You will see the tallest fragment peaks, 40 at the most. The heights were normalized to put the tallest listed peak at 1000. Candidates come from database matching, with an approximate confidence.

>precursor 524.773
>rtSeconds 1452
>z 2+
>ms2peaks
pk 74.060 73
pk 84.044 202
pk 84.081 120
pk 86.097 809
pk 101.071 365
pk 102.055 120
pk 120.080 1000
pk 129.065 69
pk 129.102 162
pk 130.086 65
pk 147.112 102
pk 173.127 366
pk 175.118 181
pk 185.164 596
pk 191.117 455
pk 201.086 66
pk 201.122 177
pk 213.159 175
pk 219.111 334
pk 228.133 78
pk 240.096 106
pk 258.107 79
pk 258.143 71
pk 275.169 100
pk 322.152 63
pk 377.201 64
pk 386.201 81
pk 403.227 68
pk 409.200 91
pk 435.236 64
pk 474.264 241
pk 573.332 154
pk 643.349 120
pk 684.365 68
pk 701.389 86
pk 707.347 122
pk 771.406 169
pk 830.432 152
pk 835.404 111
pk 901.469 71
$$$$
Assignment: FAEQVAQQK (confident)
Calculated mass: 1047.5349 Da
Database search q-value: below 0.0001
Protein's organism: Sparus aurata
Neutral mass: 1047.531 Da
Order not shown by the fragments: none
Fragment matches: y1 147.112, y2 275.169, y3 403.227, y4 474.264, y5 573.332, y6 701.389, y7 830.432, y8 901.469, b2 219.111, y1-H2O 129.102, y1-NH3 130.086, y2-NH3 258.143, y3-NH3 386.201, y6-NH3 684.365, a2 191.117, int(AE) 201.086, int(QV) 228.133, int(EQ-H2O) 240.096, int(EQ) 258.107, imm(E-H2O) 84.044, imm(K-NH3) 84.081, imm(Q) 101.071, imm(E) 102.055, imm(F) 120.080

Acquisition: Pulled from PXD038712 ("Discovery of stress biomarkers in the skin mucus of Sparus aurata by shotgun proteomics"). The sample comes from Sparus aurata. Sample details: material: skin mucus; treatment: hypoxia. Protease: trypsin. The instrument in this experiment was Q Exactive.